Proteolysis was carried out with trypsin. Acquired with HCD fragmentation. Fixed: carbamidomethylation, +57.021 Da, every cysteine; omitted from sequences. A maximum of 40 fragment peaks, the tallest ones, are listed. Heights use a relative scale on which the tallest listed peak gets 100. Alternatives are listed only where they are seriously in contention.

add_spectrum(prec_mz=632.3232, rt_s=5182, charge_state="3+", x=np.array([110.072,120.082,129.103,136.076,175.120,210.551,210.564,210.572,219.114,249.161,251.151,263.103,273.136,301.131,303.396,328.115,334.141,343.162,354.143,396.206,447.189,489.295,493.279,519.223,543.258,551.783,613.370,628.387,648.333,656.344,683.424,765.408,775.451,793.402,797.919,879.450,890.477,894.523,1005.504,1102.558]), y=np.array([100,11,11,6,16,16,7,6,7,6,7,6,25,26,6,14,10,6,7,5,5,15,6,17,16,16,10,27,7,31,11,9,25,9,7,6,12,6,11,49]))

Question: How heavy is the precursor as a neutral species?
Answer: By the relation M = (m/z − 1.00728) × 3, M is 1893.948 Da.

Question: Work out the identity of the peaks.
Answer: 175.120 -> y1, 628.387 -> y5, 775.451 -> y6, 890.477 -> y7, 1005.504 -> y8, 1102.558 -> y9, 551.783 -> y9++, 797.919 -> y13++, 879.450 -> y14++, 301.131 -> b2, 543.258 -> b4, 656.344 -> b5, 793.402 -> b6, 396.206 -> b3-H2O, 273.136 -> a2, 765.408 -> a6, 251.151 -> int. LH, 263.103 -> int. DF, 328.115 -> int. PDD, 493.279 -> int. IELH, 110.072 -> imm(H), 120.082 -> imm(F), 136.076 -> imm(Y)

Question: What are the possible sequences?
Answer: HYIELHPDDFPVKER
Confidence in the match: secure